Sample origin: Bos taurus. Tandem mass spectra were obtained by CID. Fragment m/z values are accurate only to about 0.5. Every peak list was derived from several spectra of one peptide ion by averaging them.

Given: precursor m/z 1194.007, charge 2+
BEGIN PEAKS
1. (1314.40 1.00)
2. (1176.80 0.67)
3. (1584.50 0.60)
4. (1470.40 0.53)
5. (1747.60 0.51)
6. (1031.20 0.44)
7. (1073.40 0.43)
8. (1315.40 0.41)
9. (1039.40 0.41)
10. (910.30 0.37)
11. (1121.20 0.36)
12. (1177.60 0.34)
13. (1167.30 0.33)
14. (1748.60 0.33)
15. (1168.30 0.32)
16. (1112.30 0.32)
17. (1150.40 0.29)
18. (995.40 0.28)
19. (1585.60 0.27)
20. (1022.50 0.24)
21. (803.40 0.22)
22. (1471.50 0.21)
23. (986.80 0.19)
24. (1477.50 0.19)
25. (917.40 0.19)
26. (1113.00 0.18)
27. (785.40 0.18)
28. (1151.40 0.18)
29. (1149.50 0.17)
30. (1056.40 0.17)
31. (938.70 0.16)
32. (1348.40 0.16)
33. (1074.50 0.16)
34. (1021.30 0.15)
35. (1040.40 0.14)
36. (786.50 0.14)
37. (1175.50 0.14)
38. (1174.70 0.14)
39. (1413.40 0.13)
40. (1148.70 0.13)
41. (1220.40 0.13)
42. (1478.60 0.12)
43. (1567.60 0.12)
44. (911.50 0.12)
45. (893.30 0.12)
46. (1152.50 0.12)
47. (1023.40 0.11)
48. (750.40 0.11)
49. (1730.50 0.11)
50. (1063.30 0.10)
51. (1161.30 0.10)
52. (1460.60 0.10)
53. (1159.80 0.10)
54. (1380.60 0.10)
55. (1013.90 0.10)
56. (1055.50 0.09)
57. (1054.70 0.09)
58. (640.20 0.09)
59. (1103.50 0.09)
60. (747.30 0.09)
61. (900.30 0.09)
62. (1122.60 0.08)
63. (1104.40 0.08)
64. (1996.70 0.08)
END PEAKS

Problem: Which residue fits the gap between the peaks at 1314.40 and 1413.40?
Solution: The residue mass of valine (V) is 99.07, which matches the gap of 99.00.

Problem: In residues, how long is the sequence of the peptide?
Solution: 19 residues in total.

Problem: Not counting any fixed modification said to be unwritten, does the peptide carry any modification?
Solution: Yes. The peptide carries the following: carbamidomethylation on C13 and carbamidomethylation on C14.

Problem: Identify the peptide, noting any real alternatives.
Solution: YYANKYNGVFQEC(cam)C(cam)QAEDK
Probability: 99%

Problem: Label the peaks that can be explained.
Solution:
640.20: b(5)
750.40: y(6)
785.40: b(6)-H2O
803.40: b(6)
893.30: y(7)-NH3
900.30: b(7)-NH3
910.30: y(7)
917.40: b(7)
995.40: y(16)^2+
1021.30: y(8)-H2O
1031.20: y(17)^2+
1039.40: y(8)
1040.40: y(8) isotope
1055.50: b(9)-H2O
1056.40: b(9)-NH3
1073.40: b(9)
1074.50: b(9) isotope
1112.30: y(18)^2+
1121.20: b(18)^2+
1150.40: y(9)-NH3
1151.40: y(9)-NH3 isotope
1167.30: y(9)
1220.40: b(10)
1314.40: y(10)
1315.40: y(10) isotope
1348.40: b(11)
1413.40: y(11)
1460.60: b(12)-NH3
1470.40: y(12)
1471.50: y(12) isotope
1477.50: b(12)
1478.60: b(12) isotope
1567.60: y(13)-NH3
1584.50: y(13)
1585.60: y(13) isotope
1730.50: y(14)-NH3
1747.60: y(14)
1748.60: y(14) isotope
1996.70: b(16)

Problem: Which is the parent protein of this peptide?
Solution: Albumin (ALB, P02769), residues 179 to 197.

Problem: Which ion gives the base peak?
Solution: At m/z 1314.40: y(10), corresponding to the last 10 residues (FQECCQAEDK), charge 1+.

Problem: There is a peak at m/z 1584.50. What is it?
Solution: m/z 1584.50, ion y(13), the last 13 residues (NGVFQECCQAEDK), charge 1+.

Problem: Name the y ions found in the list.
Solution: y6, y7, y8, y9, y10, y11, y12, y13, y14, y16, y17 and y18.